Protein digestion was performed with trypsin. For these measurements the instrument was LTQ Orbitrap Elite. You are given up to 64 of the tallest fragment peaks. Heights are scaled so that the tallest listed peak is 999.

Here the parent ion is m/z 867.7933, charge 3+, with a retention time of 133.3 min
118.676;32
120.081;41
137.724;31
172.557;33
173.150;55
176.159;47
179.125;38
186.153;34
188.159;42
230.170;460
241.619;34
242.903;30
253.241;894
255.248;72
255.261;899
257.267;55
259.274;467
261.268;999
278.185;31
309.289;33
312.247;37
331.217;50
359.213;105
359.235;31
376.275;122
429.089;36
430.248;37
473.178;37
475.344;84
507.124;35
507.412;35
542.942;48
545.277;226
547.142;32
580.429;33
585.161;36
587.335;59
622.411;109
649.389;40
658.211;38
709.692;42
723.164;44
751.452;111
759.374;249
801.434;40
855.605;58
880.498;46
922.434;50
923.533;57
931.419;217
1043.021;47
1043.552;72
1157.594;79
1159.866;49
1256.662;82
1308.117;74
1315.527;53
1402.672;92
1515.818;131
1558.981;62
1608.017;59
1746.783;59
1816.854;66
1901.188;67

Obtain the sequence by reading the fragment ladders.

The precursor's neutral mass is 2600.358 Da, given m/z 867.7933 and charge 3+.

Reading from the C-terminal end, the y series starts at water plus a proton (19.018):
y1 376.275: +357.257 = K(+229.16)
y2 475.344: +99.069 = V
y3 622.411: +147.067 = F
y4 751.452: +129.041 = E
y5 880.498: +129.046 = E
y6 1043.552: +163.054 = Y
y7 1157.594: +114.042 = N
y8 1256.662: +99.068 = V
Remaining mass between the last y ion and MH+: 1344.70 = a gap, not read here

b series, reading in from the N-terminus, initial value a proton (1.007):
b1 359.213: +358.206 = E with the terminal +229.16
b2 430.248: +71.035 = A
b3 545.277: +115.029 = D
b5 759.374: +214.097 = a mass that would fit D + V
b7 931.419: +172.045 = a mass that would fit D + G

Across the two ladders, b 931.419 to the complement of y 1256.662: 414.29 = a mass that would fit G + K(+229.16)

Result: [+229.1629]-EAD[214.097 Da][172.045 Da][414.29 Da]VNYEEFVK[+229.1629], incomplete where a mass is shown.

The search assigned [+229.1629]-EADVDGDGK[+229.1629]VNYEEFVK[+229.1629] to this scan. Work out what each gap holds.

The gap of 214.097 is VD, calculated 214.095.
The gap of 172.045 is GD, calculated 172.048.
The gap of 414.29 is GK[+229.1629], calculated 414.279.
Total: 2600.358 Da calculated, 2600.358 Da from the precursor.

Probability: 0.99
Peak assignments: 376.275 y1 | 475.344 y2 | 622.411 y3 | 751.452 y4 | 880.498 y5 | 1043.552 y6 | 1157.594 y7 | 1256.662 y8 | 359.213 b1 | 430.248 b2 | 545.277 b3 | 759.374 b5 | 931.419 b7 | 331.217 a1 | 587.335 GDGK[+229.1629] internal | 120.081 imm F | 230.170 cleaved tag